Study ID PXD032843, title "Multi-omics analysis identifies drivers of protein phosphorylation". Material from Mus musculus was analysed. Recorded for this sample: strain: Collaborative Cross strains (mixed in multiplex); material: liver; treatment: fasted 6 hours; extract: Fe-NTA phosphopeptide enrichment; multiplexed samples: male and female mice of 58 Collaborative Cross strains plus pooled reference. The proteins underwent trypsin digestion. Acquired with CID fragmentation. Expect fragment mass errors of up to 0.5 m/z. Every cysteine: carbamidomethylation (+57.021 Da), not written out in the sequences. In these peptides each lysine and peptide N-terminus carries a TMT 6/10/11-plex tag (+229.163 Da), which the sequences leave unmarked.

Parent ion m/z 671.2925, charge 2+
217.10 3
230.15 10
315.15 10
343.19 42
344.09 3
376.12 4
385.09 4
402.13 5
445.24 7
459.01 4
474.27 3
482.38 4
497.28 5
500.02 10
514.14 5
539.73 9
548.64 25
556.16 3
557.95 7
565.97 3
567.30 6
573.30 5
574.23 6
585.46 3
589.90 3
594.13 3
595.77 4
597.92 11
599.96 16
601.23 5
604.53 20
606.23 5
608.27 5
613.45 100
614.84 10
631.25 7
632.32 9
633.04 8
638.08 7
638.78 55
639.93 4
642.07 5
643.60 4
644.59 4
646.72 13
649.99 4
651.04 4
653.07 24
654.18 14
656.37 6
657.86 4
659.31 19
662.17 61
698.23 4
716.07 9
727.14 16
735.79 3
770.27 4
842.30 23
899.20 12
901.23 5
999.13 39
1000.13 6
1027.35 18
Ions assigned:
  500.02 y4
  614.84 y5
  716.07 y6
  999.13 y9
  343.19 b1
  497.28 b3
  727.14 b5
  842.30 b6
  899.20 b7
  1027.35 b8
  217.10 y2-H3PO4
  402.13 y4-H3PO4
  597.92 y5-NH3
  901.23 y9-H3PO4
  608.27 b4-H2O
  315.15 a1
  662.17 precursor-H2O++
  1000.13 y9 M+1
Peptide matches: {"LPGETDGQS[Phospho]E": "99%"}
Formula: C49[13C]4H86N12[15N]O25P | Theoretical neutral mass: 1340.5700 Da | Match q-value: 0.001 | From protein: Lysophospholipase-like protein 1 (Lyplal1, Q3UFF7) | Residues: 230-239 | Species: Mus musculus